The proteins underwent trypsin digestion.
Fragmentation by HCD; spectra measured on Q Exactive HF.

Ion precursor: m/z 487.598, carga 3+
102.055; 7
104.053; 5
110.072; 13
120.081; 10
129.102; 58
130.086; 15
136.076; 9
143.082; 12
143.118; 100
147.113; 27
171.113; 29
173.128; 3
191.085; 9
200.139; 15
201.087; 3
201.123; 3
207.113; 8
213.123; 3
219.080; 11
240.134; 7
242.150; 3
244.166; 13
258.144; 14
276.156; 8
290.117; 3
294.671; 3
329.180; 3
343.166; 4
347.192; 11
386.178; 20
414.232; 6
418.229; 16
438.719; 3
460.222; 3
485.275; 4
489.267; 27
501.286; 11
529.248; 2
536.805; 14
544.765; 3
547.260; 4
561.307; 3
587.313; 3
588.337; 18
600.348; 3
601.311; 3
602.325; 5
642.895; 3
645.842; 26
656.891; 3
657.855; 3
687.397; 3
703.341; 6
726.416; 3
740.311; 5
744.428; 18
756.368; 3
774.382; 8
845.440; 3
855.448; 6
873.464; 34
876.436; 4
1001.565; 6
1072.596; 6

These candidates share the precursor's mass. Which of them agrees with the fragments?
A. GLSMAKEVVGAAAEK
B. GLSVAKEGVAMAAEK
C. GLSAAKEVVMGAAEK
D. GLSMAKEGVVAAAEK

D, i.e. GLSMAKEGVVAAAEK.

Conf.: 99%
Annotation:
102.055 imm(E)
104.053 imm(M)
129.102 y1-H2O
130.086 y1-NH3
143.082 int. AA
143.118 a2
147.113 y1
171.113 b2
173.128 int. LS-CO
191.085 int. SM-CO
200.139 int. AK
201.087 int. AE
201.123 int. LS
219.080 int. SM
240.134 b3-H2O
242.150 int. VAA
258.144 b3
276.156 y2
290.117 int. SMA
294.671 y6 2+
329.180 y3-H2O
347.192 y3
414.232 int. KEGV
418.229 y4
460.222 b5
489.267 y5
501.286 y10 2+
536.805 y11 2+
588.337 y6
602.325 y12 2+
645.842 y13 2+
687.397 y7
726.416 y8-H2O
744.428 y8
756.368 b8-H2O
774.382 b8
1001.565 y10
1072.596 y11